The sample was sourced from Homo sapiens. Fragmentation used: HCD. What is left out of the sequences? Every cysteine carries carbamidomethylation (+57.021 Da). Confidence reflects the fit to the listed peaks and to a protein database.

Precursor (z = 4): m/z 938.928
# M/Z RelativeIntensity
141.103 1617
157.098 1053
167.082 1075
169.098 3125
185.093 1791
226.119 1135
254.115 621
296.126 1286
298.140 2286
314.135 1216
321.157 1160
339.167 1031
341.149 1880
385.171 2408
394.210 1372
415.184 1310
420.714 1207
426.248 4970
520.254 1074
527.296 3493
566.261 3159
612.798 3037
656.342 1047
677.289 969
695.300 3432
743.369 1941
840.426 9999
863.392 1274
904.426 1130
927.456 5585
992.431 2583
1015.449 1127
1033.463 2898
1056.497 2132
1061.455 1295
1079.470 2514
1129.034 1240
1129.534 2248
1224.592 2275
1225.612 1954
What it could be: {"[Acetyl]-GPAGDEPAESPSETPGPSPAGPTRDEPAESPSETPGPR": "60%"}
Ions assigned: 426.25 = y4, 527.30 = y5, 656.34 = y6, 743.37 = y7, 840.43 = y8, 420.71 = y8(2+), 927.46 = y9, 1056.50 = y10, 1224.59 = y12, 612.80 = y12(2+), 169.10 = a2, 157.10 = int(SP-CO), 167.08 = int(SP-H2O), 185.09 = int(SP), 226.12 = int(PAG), 296.13 = int(ESP-H2O), 298.14 = int(EPA), 314.14 = int(ESP), 339.17 = int(PGPS), 341.15 = int(PAGD), 385.17 = int(PAES), 415.18 = int(PSET)